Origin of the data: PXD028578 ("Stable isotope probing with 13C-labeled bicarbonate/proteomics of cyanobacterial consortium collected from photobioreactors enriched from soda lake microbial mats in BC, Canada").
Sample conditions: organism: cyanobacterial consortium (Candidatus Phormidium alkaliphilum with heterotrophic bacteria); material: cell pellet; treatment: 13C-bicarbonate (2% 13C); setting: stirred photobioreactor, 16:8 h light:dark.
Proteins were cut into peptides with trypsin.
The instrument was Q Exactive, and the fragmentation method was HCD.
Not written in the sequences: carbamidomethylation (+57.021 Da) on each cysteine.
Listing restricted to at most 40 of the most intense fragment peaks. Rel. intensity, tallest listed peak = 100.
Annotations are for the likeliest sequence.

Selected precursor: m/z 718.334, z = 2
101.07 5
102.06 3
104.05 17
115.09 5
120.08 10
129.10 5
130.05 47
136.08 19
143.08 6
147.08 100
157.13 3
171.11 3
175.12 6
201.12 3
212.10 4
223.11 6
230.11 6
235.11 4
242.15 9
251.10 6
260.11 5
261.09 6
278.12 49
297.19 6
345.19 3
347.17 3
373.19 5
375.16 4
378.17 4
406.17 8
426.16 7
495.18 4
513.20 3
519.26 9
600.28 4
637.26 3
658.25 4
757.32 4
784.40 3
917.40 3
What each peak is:
147.08	y1 +Q
278.12	y2 +M
406.17	y4 +GA
519.26	y5 +I
143.08	b2 +AA
230.11	b3 +S
917.40	b8
130.05	y1-NH3
260.11	y2-H2O
261.09	y2-NH3
212.10	b3-H2O
375.16	b4-H2O
637.26	b6-H2O
115.09	a2
171.11	int IG
223.11	int SY-CO
242.15	int IGA
251.10	int SY
373.19	int IGAM
378.17	int DYV
426.16	int YFD
513.20	int SYFD
101.07	immonium Q
104.05	immonium M
120.08	immonium F
136.08	immonium Y
Top hit: AASYFDYVIGAMQ
P(correct): 99%
Intensity explained: 87%
Bonds covered: 6 of 12
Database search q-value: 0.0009
Peptide ends: one end was not made by the enzyme
Order not fixed by the main ion series: Y4-V8, G10-A11